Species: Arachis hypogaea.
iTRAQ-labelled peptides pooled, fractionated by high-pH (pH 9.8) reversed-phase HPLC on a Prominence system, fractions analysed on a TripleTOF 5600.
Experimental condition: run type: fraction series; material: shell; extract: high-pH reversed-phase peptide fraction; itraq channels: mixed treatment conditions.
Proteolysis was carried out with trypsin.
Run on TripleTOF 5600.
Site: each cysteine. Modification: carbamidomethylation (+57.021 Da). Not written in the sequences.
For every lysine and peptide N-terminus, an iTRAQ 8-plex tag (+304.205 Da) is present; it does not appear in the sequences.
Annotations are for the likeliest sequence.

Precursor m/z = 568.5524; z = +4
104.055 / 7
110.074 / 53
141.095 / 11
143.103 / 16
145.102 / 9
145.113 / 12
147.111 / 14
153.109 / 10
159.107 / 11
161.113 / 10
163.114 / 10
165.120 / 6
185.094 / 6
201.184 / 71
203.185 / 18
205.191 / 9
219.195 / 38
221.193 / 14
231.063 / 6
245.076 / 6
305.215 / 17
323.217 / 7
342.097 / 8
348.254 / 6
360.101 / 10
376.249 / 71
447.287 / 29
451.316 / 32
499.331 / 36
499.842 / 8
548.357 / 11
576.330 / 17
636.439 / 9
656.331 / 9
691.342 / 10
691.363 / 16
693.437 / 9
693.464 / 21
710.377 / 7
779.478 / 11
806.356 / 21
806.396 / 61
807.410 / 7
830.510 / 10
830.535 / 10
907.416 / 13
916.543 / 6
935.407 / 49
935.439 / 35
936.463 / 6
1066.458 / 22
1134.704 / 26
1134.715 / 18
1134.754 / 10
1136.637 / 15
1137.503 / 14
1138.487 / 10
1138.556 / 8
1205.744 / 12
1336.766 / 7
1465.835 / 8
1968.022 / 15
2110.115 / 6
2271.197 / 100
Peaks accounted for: 104.06 Imm-M, 110.07 Imm-H, 348.25 a1, 360.10 int(EDD), 376.25 b1, 447.29 b2, 451.32 y1, 499.33 y4++, 576.33 b3, 691.36 b4, 806.40 b5, 935.44 b6, 1066.46 b7, 1134.72 y5, 1137.50 b8, 1205.74 y6, 1465.84 y8
Possible identities:
* AAEDDEMAHGGKK: 99%
Mods: only the fixed ones
Monoisotopic mass: 2270.2093 Da
Precursor error: -12.7 ppm
Bonds covered: 10 of 12
Neutral mass: 2270.180 Da